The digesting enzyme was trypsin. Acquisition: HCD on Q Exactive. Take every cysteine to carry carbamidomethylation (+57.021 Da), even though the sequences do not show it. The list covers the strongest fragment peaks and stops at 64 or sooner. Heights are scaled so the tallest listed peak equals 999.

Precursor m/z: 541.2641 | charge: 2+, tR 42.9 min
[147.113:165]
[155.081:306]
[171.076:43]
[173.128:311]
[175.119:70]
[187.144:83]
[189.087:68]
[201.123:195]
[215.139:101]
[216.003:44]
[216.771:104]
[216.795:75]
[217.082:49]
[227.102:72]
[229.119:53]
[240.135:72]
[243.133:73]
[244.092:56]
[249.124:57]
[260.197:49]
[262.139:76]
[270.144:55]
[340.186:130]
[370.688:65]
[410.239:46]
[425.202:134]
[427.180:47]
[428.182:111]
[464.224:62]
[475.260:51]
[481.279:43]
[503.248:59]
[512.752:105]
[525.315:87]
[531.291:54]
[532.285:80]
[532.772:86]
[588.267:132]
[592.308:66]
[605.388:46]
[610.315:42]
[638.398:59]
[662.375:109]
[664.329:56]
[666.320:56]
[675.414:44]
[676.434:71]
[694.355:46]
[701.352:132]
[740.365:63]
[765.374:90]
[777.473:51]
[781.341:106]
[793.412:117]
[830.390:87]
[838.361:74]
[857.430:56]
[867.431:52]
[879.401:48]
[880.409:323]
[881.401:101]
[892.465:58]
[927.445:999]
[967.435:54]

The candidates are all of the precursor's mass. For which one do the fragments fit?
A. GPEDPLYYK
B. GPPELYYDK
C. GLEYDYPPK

Choose B, GPPELYYDK.

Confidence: 99%
Ions assigned: y1+ = 147.113, y2+ = 262.139, y3+ = 425.202, y4+ = 588.267, y5+ = 701.352, y6+ = 830.390, y7+ = 927.445, y7++ = 464.224, y8++ = 512.752, b2+ = 155.081, internal-PEL = 340.186, internal-PELY = 503.248, internal-PELYYD = 781.341